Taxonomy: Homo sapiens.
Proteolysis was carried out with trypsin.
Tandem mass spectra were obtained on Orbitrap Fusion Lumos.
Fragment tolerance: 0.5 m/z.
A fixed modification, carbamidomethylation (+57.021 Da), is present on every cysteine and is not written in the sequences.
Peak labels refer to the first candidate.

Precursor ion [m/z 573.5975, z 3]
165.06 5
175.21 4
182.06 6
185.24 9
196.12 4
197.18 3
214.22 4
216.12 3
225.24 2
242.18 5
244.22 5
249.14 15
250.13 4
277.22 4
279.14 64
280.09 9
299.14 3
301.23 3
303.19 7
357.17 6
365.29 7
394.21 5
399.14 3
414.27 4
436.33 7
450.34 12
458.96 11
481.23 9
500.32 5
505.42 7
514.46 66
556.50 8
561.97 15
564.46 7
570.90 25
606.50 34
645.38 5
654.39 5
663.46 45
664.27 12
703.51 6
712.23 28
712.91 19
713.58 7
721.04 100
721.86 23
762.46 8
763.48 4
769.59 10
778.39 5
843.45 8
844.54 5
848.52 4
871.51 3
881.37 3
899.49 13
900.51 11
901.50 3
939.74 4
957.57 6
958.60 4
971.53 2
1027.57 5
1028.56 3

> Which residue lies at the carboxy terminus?
Tyrosine, written Y.

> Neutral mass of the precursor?
That works out to 1717.771 Da: (m/z − 1.00728) × 3.

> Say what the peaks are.
mz,ion
182.06,y1
279.14,y2
394.21,y3
957.57,y8
762.46,b6
899.49,b7
450.34,b7++
1027.57,b8
514.46,b8++
570.90,b9++
606.50,b10++
721.04,b12++
481.23,b12+++
769.59,b13++
645.38,b5-H2O
561.97,b9-H2O++
663.46,b11++ or b5
763.48,b6 M+1
958.60,y8 M+1
1028.56,b8 M+1

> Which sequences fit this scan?
EDRFDVHQLANDPY
Est. probability: 99%

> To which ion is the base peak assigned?
It is b12++ at m/z 721.04: the first 12 residues (EDRFDVHQLAND), charge 2+.

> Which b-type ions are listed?
b6, b7, b8, b9, b10, b12 and b13.